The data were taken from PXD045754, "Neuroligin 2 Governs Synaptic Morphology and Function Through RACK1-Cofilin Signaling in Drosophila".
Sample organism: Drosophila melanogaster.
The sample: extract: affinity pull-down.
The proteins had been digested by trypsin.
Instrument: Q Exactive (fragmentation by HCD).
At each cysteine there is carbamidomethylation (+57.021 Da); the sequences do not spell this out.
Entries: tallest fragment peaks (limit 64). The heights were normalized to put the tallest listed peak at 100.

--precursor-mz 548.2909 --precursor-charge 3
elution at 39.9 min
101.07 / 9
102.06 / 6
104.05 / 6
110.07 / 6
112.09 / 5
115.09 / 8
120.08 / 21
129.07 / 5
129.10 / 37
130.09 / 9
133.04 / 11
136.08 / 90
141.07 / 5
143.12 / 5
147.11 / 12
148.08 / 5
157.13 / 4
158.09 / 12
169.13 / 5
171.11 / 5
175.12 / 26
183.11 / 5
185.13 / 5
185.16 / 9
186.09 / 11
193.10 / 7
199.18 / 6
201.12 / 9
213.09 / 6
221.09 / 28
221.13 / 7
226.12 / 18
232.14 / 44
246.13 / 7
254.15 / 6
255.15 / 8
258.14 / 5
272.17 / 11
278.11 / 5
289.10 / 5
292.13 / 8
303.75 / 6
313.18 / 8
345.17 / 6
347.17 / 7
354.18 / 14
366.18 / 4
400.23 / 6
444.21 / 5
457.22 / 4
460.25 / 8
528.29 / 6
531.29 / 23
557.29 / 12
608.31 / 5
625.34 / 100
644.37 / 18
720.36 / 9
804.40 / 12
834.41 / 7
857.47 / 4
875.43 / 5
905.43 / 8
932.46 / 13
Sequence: KAEDLYNAIPQQPR
How sure: firm, 99%
PTMs: none
Chemical formula: C72H115N21O23
Mass error: +2.1 ppm
Cleavages seen: 10 of 13
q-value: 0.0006
Taxon: Drosophila melanogaster
Neutral mass: 1641.851 Da
Order taken from the database: K1-D4
Fragment annotation: {"y(1) +R": 175.12, "y(2) +P": 272.17, "y(3) +Q": 400.23, "y(4) +Q": 528.29, "y(5) +P": 625.34, "y(5)++": 313.18, "b(4)": 444.21, "b(5) +L": 557.29, "b(6) +Y": 720.36, "b(7) +N": 834.41, "b(8) +A": 905.43, "y(1)-NH3": 158.09, "y(2)-NH3": 255.15, "y(5)-NH3": 608.31, "b(2)-NH3": 183.11, "internal AI-CO": 157.13, "internal AI": 185.13, "internal NA": 186.09, "internal PQ": 226.12, "internal YN": 278.11, "internal PQQ": 354.18, "immonium Q": 101.07, "immonium E": 102.06, "immonium R-NH3": 112.09, "immonium Y": 136.08}